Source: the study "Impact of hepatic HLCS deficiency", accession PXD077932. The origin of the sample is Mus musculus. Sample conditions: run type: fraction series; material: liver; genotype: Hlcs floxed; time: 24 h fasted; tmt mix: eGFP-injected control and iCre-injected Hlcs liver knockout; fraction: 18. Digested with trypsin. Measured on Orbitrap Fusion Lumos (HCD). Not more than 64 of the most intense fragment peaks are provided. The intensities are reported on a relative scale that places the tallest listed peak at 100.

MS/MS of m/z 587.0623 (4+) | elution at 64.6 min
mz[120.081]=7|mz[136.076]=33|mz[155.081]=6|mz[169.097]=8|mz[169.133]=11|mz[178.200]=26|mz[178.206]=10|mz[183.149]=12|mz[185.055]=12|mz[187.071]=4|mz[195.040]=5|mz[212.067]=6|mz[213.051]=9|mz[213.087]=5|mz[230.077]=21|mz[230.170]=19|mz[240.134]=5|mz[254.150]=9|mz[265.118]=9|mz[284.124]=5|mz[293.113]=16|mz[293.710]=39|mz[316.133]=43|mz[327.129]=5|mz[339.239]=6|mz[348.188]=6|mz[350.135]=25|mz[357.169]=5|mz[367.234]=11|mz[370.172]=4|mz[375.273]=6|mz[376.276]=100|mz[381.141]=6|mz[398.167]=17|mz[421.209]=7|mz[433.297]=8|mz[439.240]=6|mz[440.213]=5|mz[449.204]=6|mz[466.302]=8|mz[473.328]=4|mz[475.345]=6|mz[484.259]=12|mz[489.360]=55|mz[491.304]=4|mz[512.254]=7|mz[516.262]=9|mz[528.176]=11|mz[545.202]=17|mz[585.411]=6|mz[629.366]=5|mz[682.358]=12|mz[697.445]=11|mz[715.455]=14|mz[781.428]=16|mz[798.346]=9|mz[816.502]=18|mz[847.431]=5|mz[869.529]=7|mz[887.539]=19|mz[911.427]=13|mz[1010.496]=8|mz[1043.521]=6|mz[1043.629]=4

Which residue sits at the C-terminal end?
That is lysine (K).

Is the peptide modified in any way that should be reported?
Yes. To be listed: oxidation on M5 and a TMT 6/10/11-plex tag on K20.

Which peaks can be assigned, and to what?
136.076: Y immonium, 169.097: PA internal, 187.071: EG internal, 212.067: b2-H2O, 213.051: b2-NH3, 230.077: b2, 230.170: cleaved tag, 254.150: PVG internal, 265.118: YE-CO internal, 293.113: YE internal, 293.710: y3++, 316.133: PAM[+15.9949] internal, 327.129: b3, 350.135: YEG internal, 367.234: PVGL internal, 370.172: a4, 376.276: y1, 381.141: b4-NH3, 398.167: b4, 449.204: VYEG internal, 466.302: PVGLV internal, 489.360: y2, 512.254: PAM[+15.9949]PV internal, 528.176: b5-NH3, 545.202: b5, 629.366: PVGLVY internal, 697.445: y4-H2O, 715.455: y4, 798.346: b8, 816.502: y5, 847.431: b9-CH4SO, 869.529: y6-H2O, 887.539: y6, 911.427: b9, 1010.496: b10, 1043.629: y8

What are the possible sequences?
DNPAM[+15.9949]PVGLVYEGVATEPLK[+229.1629] (near certain)

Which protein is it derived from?
Indoleamine 2,3-dioxygenase 2 (Ido2, Q8R0V5), residues 243 to 262.

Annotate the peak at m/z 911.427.
m/z 911.427 represents b9, namely the first 9 residues (DNPAMPVGL), charge 1+.

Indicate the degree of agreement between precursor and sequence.
The expected m/z is 587.0620, making the error +0.6 ppm.